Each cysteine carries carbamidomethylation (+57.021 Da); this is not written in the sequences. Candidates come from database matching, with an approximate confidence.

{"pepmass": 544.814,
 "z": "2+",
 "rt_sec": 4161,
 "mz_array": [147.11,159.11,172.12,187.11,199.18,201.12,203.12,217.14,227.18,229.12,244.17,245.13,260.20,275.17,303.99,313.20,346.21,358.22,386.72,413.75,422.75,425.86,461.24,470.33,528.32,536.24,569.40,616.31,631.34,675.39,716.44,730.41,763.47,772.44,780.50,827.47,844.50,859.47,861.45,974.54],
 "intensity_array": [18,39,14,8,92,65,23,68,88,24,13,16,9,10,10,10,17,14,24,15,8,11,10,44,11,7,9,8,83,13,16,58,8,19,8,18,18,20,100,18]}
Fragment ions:
mz,ion
147.11,y(1)
217.14,a(2)
245.13,b(2)
260.20,y(2)
422.75,y(7)(2+)
470.33,y(4)
569.40,y(5)
716.44,y(6)
780.50,y(7)-CH4SO
827.47,y(7)-NH3
844.50,y(7)
Best candidate: MLQM(+15.99)VPLLK
Estimated probability: 0.98
Alternatives: none found
Mods: oxidation on M4
Intensity explained: 22%
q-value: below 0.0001
Protein: Cholesterol side-chain cleavage enzyme, mitochondrial (CYP11A1, P00189)
Organism: Bos taurus
Order not fixed by the main ion series: M1-L2, P6-L7

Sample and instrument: Taxonomy: Bos taurus. Sample details: material: testes parenchyma. Proteolytic enzyme: trypsin. MS instrument: Q Exactive | fragmentation: HCD.